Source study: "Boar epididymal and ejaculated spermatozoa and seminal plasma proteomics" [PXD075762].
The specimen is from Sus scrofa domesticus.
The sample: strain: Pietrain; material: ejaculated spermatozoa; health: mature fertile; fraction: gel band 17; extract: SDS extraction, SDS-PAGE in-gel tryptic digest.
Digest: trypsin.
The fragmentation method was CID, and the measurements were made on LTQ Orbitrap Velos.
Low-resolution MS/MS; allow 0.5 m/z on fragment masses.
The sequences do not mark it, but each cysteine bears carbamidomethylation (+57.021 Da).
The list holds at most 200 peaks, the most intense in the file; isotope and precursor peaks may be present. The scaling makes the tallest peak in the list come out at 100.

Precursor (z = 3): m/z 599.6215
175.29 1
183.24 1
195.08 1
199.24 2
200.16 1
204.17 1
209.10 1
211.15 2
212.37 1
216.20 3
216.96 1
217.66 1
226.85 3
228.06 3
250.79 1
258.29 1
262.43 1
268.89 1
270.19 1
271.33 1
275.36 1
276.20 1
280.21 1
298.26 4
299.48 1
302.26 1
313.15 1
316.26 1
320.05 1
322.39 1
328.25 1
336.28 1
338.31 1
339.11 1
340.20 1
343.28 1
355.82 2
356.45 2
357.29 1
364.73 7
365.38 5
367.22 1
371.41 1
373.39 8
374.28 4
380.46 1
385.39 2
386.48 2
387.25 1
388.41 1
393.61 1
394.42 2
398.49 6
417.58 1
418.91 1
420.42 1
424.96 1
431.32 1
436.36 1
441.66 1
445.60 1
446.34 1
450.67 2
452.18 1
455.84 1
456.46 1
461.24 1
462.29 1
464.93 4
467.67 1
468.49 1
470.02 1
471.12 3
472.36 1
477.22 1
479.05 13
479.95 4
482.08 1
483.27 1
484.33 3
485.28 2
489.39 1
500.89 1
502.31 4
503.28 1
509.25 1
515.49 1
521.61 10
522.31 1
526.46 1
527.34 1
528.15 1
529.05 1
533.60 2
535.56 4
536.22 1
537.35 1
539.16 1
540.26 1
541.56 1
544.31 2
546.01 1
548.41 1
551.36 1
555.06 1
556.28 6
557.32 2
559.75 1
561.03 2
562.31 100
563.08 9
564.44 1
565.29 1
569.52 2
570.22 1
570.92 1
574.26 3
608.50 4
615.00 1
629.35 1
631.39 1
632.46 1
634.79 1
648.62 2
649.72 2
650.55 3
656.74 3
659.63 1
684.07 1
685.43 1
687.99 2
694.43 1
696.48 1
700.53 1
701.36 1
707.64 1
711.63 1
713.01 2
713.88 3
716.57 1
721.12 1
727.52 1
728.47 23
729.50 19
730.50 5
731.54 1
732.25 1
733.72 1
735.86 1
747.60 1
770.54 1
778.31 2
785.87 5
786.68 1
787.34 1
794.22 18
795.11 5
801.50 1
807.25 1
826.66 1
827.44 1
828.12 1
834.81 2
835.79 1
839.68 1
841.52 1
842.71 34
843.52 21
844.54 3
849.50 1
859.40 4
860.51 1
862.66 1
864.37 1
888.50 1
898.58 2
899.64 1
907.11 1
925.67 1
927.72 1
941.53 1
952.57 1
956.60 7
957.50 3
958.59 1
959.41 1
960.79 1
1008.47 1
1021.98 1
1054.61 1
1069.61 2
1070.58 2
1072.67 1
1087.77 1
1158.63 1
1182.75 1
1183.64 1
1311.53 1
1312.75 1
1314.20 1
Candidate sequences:
- IPECNREGIPEEPEK (confident)
PTMs: only the fixed ones | Share of listed intensity explained: 43% | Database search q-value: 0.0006 | Protein's organism: Sus scrofa
Annotated peaks: y3 (373.39) | b7^2 (450.67) | b8^2 (479.05) | y4-18 (484.33) | y4 (502.31) | y4 M+1 (503.28) | b9^2 (535.56) | y14^3 (562.31) | b11^2 (648.62) | y11^2 (649.72) | b12^2 (713.01) | y6 (728.47) | y13^2 (794.22) | y14^2 (842.71) | y8 (898.58) | y8 M+1 (899.64) | b8 (956.60) | b8 M+1 (957.50)